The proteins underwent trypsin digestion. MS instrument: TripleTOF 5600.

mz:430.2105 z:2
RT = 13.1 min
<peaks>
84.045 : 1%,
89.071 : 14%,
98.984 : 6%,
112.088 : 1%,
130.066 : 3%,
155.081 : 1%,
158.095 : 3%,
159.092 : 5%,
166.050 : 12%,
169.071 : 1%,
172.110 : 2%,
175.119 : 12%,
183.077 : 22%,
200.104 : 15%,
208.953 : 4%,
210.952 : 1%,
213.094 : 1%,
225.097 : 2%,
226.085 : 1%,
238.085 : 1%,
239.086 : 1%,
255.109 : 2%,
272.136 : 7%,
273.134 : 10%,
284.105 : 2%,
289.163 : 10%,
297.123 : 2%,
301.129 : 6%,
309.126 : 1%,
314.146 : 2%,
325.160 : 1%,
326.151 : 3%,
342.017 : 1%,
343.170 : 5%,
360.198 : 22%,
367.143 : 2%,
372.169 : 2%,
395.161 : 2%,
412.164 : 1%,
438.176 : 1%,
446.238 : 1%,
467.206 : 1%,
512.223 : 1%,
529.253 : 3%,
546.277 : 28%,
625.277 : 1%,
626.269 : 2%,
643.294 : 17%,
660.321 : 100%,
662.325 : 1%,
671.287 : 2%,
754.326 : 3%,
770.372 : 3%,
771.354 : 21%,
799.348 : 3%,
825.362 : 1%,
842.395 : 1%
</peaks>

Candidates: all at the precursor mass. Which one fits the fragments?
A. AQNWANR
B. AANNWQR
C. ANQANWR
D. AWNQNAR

AQNWANR, choice A. The matched b and y ions number 7 for A, 1 for B, 3 for C and 3 for D.

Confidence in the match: almost certain
Peak annotations:
- 84.05: Imm-Q-NH3
- 112.09: Imm-R-NH3
- 158.10: y(1)-NH3
- 159.09: Imm-W
- 172.11: a(2)
- 175.12: y(1)
- 183.08: b(2)-NH3
- 200.10: b(2)
- 272.14: y(2)-NH3
- 273.13: internal-NW-CO
- 289.16: y(2)
- 297.12: b(3)-NH3
- 301.13: internal-NW
- 314.15: b(3)
- 343.17: y(3)-NH3
- 360.20: y(3)
- 372.17: internal-NWA
- 529.25: y(4)-NH3
- 546.28: y(4)
- 643.29: y(5)-NH3
- 660.32: y(5)
- 771.35: y(6)-NH3